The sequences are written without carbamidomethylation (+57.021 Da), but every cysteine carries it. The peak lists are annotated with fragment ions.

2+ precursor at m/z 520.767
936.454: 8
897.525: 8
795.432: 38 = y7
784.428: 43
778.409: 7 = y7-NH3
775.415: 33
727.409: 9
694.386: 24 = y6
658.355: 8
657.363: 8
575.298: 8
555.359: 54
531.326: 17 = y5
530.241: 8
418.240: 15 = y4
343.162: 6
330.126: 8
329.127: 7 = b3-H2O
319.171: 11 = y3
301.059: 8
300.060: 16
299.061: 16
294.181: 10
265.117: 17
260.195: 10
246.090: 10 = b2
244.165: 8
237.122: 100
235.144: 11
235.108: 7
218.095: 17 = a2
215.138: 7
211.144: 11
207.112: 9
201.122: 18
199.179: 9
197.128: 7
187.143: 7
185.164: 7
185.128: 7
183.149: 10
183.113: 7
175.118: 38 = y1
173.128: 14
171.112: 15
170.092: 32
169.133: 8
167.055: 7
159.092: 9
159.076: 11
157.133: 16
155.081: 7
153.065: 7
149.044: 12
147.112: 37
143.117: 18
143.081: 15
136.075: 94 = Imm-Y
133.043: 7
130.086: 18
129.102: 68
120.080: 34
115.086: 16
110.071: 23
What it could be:
- NMTYLVGSR, 99%
Modified residues: none | Intensity explained: 24% | Observed mass: 1039.519 Da | Termini: one end was not made by the enzyme | Residues whose order the peaks leave open: N1-M2, G7-S8

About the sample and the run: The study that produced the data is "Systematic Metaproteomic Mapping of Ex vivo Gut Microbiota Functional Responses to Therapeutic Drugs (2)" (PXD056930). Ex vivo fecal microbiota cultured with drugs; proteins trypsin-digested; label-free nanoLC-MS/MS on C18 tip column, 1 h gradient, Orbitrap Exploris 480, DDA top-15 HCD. Recorded for this sample: organism: human gut metagenome; material: feces (ex vivo cultured gut microbiota). Protease: trypsin. Fragmentation: HCD; instrument: Orbitrap Exploris 480.